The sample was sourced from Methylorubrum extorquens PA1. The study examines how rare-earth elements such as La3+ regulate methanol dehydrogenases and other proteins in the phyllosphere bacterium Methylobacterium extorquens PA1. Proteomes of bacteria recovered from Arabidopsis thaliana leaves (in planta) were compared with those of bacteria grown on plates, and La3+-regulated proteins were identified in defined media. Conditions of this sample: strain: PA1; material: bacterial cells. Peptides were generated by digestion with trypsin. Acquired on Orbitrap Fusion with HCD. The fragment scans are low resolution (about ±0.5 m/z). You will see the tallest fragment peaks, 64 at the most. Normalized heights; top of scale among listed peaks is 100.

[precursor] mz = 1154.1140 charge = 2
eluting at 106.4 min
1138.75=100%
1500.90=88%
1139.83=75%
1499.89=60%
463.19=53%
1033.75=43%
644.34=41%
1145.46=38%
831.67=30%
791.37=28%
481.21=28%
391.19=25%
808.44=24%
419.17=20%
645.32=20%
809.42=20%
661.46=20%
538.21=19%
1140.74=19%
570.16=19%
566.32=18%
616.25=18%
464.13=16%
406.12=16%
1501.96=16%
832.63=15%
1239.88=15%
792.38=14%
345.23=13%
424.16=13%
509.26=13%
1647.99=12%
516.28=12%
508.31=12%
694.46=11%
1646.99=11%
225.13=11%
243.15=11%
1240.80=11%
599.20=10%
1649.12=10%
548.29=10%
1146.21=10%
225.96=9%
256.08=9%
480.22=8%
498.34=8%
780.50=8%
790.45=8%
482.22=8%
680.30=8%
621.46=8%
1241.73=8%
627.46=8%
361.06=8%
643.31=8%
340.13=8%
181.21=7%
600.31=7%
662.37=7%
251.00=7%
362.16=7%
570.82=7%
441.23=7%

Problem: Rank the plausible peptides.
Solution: QNPTGYFPYTPPLPLLYGLR, probability 99%

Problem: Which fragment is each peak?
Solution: 225.13 b2-H2O; 243.15 b2; 340.13 b3; 345.23 y3; 424.16 b4-NH3; 441.23 b4; 480.22 b5-H2O; 481.21 b5-NH3; 482.22 b5-NH3 iso1; 498.34 b5; 508.31 y4; 570.16 y10²⁺; 621.46 y5; 643.31 b6-H2O; 644.34 b6-NH3; 645.32 b6-NH3 iso1; 661.46 b6; 662.37 b6 iso1; 780.50 a7; 790.45 b7-H2O; 791.37 b7-NH3; 792.38 b7-NH3 iso1; 808.44 b7; 831.67 y7; 832.63 y7 iso1; 1138.75 y10; 1139.83 y10 iso1; 1145.46 parent-H2O²⁺; 1239.88 y11; 1240.80 y11 iso1; 1499.89 y13; 1646.99 y14; 1647.99 y14 iso1

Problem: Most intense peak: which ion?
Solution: The m/z 1138.75 peak is y10, meaning the last 10 residues (PPLPLLYGLR), charge 1+.

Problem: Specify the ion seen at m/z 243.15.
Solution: m/z 243.15 corresponds to b2, i.e. the first 2 residues (QN), charge 1+.

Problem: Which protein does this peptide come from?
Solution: Serine--glyoxylate aminotransferase (KEC54_10185, A0AAX3WMZ9), residues 245 to 264 (shared; other genes: 1).

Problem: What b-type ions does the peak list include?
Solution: b2, b3, b4, b5, b6 and b7.